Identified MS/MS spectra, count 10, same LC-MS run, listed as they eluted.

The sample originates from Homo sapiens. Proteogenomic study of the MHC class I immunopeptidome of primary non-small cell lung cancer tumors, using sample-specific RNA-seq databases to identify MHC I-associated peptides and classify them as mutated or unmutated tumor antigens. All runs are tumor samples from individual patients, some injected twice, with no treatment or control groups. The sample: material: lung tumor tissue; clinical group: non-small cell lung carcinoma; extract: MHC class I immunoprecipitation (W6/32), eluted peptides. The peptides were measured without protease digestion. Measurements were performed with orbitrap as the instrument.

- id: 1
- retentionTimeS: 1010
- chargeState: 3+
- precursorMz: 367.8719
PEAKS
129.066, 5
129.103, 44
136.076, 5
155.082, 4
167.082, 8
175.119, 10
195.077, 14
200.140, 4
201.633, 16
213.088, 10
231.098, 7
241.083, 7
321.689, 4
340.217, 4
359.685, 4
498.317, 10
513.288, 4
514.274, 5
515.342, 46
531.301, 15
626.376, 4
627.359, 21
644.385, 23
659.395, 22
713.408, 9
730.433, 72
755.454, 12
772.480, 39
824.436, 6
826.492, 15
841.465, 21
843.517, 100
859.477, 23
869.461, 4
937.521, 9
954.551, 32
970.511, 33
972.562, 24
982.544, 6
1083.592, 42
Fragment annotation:
y(4) 515.34
y(5) +E 644.39
y(6) +K 772.48
y(7) +A 843.52
y(8) +E 972.56
b(8) 970.51
y(4)-NH3 498.32
y(5)-H2O 626.38
y(5)-NH3 627.36
y(6)-NH3 755.45
y(7)-NH3 826.49
y(8)-H2O 954.55
b(2)-H2O 241.08
a(2) 231.10
internal AK 200.14
internal EARR 513.29
Sequences that fit:
1) EEAKEARRI - confident, 99%
Error: +0.0 ppm | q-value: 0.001 | Source protein: Guanine nucleotide-binding protein G(q) subunit alpha (GNAQ, P50148) | Species: Homo sapiens

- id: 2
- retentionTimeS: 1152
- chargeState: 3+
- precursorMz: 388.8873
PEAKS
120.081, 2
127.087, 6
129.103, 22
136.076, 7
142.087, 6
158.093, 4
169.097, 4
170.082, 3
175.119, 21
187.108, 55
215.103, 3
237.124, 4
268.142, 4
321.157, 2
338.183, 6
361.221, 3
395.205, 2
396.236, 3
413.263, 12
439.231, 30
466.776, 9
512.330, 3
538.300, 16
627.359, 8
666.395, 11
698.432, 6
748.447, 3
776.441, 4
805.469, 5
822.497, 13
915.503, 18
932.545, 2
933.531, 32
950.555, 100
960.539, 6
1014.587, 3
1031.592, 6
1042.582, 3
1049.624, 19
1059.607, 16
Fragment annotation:
y(1) +R 175.12
y(2) +Y 338.18
y(3) +T 439.23
y(4) +V 538.30
y(5) +K 666.40
y(6) +R 822.50
y(7) +Q 950.56
y(8) +V 1049.62
b(2) +DV 215.10
b(5) +QRK 627.36
y(1)-NH3 158.09
y(2)-NH3 321.16
y(6)-NH3 805.47
y(7)-H2O 932.55
y(7)-NH3 933.53
y(7)-H2O++ 466.78
a(2) 187.11
internal QRK 413.26
internal VQRK 512.33
imm(Y) 136.08
Sequences that fit:
1) DVQRKVTYR - confident, 99%
Error: -0.9 ppm | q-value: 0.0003 | Source protein: Rab-like protein 2B (RABL2B, Q9UNT1) | Species: Homo sapiens

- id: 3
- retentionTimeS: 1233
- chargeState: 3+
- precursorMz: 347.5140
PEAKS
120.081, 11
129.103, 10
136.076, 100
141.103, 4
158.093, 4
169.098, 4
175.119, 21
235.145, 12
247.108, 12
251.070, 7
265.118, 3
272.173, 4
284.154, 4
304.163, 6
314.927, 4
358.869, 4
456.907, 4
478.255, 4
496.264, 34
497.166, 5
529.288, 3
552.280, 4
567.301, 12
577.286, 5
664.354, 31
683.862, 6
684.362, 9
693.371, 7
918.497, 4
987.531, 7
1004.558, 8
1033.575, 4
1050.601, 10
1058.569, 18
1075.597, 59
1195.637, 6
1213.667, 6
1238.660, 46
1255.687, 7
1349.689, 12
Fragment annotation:
y(1) +R 175.12
y(2) +P 272.17
y(4) +HS 496.26
y(5) +A 567.30
y(5)++ 284.15
y(6) +P 664.35
y(1)-NH3 158.09
y(4)-H2O 478.26
a(2) 235.15
internal PA-CO 141.10
internal PA 169.10
imm(Y) 136.08
Sequences that fit:
1) YVNPAHSPR - confident, 99%
Error: +0.2 ppm | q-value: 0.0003 | Source protein: PR domain zinc finger protein 1 (PRDM1, O75626) | Species: Homo sapiens

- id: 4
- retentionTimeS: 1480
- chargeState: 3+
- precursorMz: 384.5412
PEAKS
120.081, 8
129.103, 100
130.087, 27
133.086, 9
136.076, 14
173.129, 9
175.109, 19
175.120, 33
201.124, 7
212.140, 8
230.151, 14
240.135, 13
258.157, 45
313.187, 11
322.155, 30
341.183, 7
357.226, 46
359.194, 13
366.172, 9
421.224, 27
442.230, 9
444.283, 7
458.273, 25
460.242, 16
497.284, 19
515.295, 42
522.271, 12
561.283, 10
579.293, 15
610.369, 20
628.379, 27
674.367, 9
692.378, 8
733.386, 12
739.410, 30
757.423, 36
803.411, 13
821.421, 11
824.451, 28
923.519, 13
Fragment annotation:
y(1) +R 175.12
y(2) +M[Oxidation] 322.16
y(3) +V 421.22
y(4) +T 522.27
y(5) +G 579.29
y(6) +L 692.38
y(7) +E 821.42
b(4) 460.24
y(2)-CH4SO 258.16
y(3)-CH4SO 357.23
y(4)-CH4SO 458.27
y(5)-CH4SO 515.30
y(5)-H2O 561.28
y(6)-CH4SO 628.38
y(6)-H2O 674.37
y(7)-CH4SO 757.42
y(7)-H2O 803.41
b(3)-H2O 313.19
b(4)-H2O 442.23
a(2) 175.11
internal TKE-H2O 341.18
internal TKE 359.19
Sequences that fit:
1) TTKELGTVM[Oxidation]R - confident, 99%
Error: +0.1 ppm | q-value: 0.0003 | Source protein: Calmodulin-1 (CALM1, P0DP23) | Species: Homo sapiens

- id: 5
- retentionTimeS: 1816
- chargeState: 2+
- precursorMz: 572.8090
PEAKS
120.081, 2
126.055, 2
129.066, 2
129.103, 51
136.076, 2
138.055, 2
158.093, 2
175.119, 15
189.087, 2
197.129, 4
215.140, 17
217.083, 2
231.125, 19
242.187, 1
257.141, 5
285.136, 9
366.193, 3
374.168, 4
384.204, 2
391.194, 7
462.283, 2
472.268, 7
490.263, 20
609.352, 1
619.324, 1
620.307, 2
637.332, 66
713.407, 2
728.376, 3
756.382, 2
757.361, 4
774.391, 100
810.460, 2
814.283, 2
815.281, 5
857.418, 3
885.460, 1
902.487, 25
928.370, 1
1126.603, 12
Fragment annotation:
y(1) +R 175.12
y(3) +SE 391.19
y(4) +V 490.26
y(5) +F 637.33
y(6) +H 774.39
y(7) +K 902.49
y(1)-NH3 158.09
y(3)-NH3 374.17
y(5)-H2O 619.32
y(5)-NH3 620.31
y(6)-H2O 756.38
y(6)-NH3 757.36
y(7)-NH3 885.46
a(2) 215.14
internal SE-CO 189.09
internal SE 217.08
internal IK 242.19
internal HF-CO 257.14
internal HF 285.14
internal HFV 384.20
imm(F) 120.08
Sequences that fit:
1) EIKHFVSER - confident, 99%
Error: -0.2 ppm | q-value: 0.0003 | Source protein: SPATS2-like protein (SPATS2L, Q9NUQ6) | Species: Homo sapiens

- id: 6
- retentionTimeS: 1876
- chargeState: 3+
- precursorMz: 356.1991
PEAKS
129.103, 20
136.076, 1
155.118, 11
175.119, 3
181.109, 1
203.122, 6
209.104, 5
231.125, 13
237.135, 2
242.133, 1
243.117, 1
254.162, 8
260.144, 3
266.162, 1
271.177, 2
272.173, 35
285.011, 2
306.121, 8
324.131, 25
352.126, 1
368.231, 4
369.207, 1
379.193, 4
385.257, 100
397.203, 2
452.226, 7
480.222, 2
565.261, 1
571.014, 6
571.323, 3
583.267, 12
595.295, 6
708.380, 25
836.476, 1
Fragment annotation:
y(3) +PRI 385.26
y(5) +AD 571.32
y(6) +H 708.38
y(7) +K 836.48
y(2)-NH3 271.18
y(3)-NH3 368.23
y(4)-NH3++ 242.13
a(2) 203.12
internal HA-CO 181.11
internal HA 209.10
internal PR 254.16
internal MK 260.14
internal KH 266.16
internal HAD 324.13
internal MKH 397.20
internal KHAD 452.23
Sequences that fit:
1) VMKHADPRI - confident, 99%
Error: +0.1 ppm | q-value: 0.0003 | Source protein: Very long chain fatty acid elongase 1 (ELOVL1, Q9BW60) | Species: Homo sapiens

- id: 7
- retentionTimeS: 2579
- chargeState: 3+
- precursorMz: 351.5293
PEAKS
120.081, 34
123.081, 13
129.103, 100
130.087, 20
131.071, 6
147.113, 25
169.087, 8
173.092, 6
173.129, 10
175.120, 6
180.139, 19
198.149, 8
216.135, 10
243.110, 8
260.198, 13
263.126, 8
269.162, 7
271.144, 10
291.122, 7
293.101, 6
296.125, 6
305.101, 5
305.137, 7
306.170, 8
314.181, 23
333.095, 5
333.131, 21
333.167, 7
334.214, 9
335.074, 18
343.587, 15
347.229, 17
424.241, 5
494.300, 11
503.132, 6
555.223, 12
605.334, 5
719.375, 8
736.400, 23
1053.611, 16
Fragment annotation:
y(1) +K 147.11
y(2) +L 260.20
y(3) +S 347.23
y(4) +F 494.30
y(6) +NQ 736.40
y(1)-H2O 129.10
y(1)-NH3 130.09
y(5)-NH3 605.33
y(6)-NH3 719.38
y(7)-NH3++ 424.24
b(5)-H2O++ 271.14
imm(F) 120.08
Sequences that fit:
1) TSKNQFSLK - confident, 99%
Error: -0.1 ppm | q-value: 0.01

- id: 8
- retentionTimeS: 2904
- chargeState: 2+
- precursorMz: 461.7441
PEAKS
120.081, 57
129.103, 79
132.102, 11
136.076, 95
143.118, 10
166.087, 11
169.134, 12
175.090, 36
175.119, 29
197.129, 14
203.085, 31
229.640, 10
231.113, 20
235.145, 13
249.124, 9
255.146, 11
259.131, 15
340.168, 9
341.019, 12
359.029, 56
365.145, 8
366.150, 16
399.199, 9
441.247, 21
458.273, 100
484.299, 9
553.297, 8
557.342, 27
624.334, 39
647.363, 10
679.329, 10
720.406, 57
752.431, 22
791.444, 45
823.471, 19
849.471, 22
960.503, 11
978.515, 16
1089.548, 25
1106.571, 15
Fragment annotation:
y(1) +R 175.12
y(4) +PVS 458.27
y(4)++ 229.64
y(5) +V 557.34
y(6) +Y 720.41
y(7) +A 791.44
b(2) +MA 203.09
b(3) +Y 366.15
y(4)-NH3 441.25
a(2) 175.09
internal VP-CO 169.13
internal VP 197.13
imm(Y) 136.08
Sequences that fit:
1) MAYVPVSR - confident, 99%
Error: -0.6 ppm | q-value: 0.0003 | Source protein: Ribose-5-phosphate isomerase (RPIA, P49247) | Species: Homo sapiens

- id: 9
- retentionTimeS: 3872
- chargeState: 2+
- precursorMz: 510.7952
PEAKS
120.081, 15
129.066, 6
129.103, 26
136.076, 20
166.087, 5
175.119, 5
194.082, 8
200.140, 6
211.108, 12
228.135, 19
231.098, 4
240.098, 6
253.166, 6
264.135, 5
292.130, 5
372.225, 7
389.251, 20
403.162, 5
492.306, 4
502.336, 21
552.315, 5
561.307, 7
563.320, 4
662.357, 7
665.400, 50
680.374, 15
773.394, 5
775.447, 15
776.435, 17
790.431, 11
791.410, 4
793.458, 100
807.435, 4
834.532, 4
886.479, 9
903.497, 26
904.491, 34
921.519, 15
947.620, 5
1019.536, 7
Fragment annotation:
y(3) +RTI 389.25
y(4) +I 502.34
y(5) +Y 665.40
y(6) +Q 793.46
y(7) +Q 921.52
b(2) +VQ 228.14
y(3)-NH3 372.23
y(6)-H2O 775.45
y(6)-NH3 776.44
y(7)-NH3 904.49
b(2)-NH3 211.11
a(2) 200.14
internal QY-CO 264.14
internal QY 292.13
imm(Y) 136.08
Sequences that fit:
1) VQQYIRTI - confident, 99%
Error: -0.5 ppm | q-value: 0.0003 | Source protein: Vacuolar protein sorting-associated protein 11 homolog (VPS11, Q9H270) | Species: Homo sapiens

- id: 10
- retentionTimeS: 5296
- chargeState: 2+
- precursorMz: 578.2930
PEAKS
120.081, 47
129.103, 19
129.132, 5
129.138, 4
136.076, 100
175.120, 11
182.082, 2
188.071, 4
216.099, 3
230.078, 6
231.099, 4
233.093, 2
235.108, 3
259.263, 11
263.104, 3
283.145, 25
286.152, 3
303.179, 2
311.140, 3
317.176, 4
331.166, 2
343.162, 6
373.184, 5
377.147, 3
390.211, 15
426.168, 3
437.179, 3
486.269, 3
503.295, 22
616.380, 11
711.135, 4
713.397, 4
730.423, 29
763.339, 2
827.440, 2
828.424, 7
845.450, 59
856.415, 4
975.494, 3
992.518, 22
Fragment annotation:
y(1) +R 175.12
y(2) +Q 303.18
y(3) +S 390.21
y(4) +L 503.30
y(5) +L 616.38
y(6) +N 730.42
y(7) +D 845.45
y(8) +F 992.52
b(2) +YF 311.14
b(3) +D 426.17
y(2)-NH3 286.15
y(3)-NH3 373.18
y(4)-NH3 486.27
y(6)-NH3 713.40
y(7)-H2O 827.44
y(7)-NH3 828.42
y(8)-NH3 975.49
a(2) 283.15
internal SQ 216.10
internal DN 230.08
internal FD-CO 235.11
internal FD 263.10
internal DNL 343.16
internal FDN 377.15
imm(F) 120.08
imm(Y) 136.08
Sequences that fit:
1) YFDNLLSQR - confident, 99%
Error: -0.5 ppm | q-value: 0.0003 | Source protein: Structural maintenance of chromosomes protein 6 (SMC6, Q96SB8) | Species: Homo sapiens